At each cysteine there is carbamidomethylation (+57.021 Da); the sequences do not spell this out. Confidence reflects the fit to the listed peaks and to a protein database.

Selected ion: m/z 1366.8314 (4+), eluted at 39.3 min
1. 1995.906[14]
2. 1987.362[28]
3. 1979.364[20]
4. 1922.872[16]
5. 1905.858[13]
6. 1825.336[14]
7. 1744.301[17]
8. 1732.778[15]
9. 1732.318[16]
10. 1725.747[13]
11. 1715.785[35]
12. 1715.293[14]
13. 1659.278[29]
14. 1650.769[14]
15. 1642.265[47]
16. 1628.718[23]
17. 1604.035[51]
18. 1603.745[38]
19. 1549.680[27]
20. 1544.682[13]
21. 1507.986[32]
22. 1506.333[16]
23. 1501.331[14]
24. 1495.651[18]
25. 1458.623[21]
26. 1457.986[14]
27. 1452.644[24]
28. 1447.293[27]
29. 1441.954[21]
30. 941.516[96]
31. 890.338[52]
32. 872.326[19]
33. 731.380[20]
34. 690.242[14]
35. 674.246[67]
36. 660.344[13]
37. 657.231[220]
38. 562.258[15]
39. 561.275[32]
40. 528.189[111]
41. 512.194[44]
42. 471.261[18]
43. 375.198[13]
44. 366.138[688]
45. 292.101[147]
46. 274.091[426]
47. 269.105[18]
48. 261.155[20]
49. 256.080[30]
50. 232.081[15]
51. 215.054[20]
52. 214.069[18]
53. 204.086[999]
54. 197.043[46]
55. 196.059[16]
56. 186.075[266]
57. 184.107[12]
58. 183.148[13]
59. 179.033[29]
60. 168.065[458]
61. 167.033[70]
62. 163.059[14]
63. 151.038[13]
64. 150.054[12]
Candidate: MHYDQSQPPYYN[Glycan:HexNAc4Hex7Fuc1NeuAc1]VTAMNVPIAVWNGGK
Match probability: 90%
Mods: an N-glycan of composition HexNAc4Hex7Fuc1NeuAc1 on N12; Chemical formula: C230H351N41O107S2; Theoretical neutral mass: 5463.2726 Da; Precursor error: +4.4 ppm; Matched intensity: 80%; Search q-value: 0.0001; Neutral mass: 5463.296 Da; Residues the ladder does not order: M1-H2, Y3-Q7, P8-V18, P19-I20, G25-K27
Peaks accounted for:
ion	m/z
HexNAc	204.086
HexHexNAc	366.138
HexNAc-2H2O	168.065
NeuAc-H2O	274.091
HexNAc-H2O	186.075
HexHexNAcNeuAc	657.231
NeuAc	292.101
Hex2HexNAc	528.189
y9	941.516
b7	890.338
Y1^2+	1642.265
HexHexNAcFuc	512.194
Y1+Fuc^2+ 13C	1715.785
y5	561.275
y3	261.155
y7	731.380
b7-18	872.326
b2	269.105
y9^2+	471.261
Y1+Fuc^2+	1715.293
y6	660.344
y4	375.198
Y4^2+	1905.858

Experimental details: Proteins were subjected to digestion with trypsin. Precursor fragmentation: HCD.